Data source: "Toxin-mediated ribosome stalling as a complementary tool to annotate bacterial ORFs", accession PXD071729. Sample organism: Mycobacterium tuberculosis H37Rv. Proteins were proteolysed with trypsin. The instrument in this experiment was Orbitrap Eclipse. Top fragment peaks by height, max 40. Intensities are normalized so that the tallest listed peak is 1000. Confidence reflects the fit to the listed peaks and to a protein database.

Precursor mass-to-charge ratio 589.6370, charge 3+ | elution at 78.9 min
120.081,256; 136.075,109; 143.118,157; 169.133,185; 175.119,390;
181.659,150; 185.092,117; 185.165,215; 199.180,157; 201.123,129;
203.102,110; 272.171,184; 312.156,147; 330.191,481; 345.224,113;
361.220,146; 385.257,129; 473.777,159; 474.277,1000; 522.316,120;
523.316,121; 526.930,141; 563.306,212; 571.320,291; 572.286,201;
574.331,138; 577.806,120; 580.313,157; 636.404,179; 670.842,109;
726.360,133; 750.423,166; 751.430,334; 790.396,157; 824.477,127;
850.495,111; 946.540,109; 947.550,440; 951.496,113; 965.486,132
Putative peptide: AVQQADGSWHIDGVKR
Conf.: probable
Elemental formula: C76H119N25O24
Calculated monoisotopic mass: 1765.8860 Da
Precursor error: +1.8 ppm
Explained intensity: 16%
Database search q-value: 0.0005
From protein: Broad-specificity linear acyl-CoA dehydrogenase FadE5 (fadE5, O53666)
Position in protein: 180-195
Observed mass: 1765.889 Da
Stretches of unproven order: A1-Q4, A5-D6, G7-W9, H10-I11, D12-K15
Identified fragments:
143.118	a2
175.119	y1
385.257	y3-NH3
574.331	y5
577.806	y10(2+)
670.842	y12(2+)
726.360	y13-NH3(2+)
824.477	y7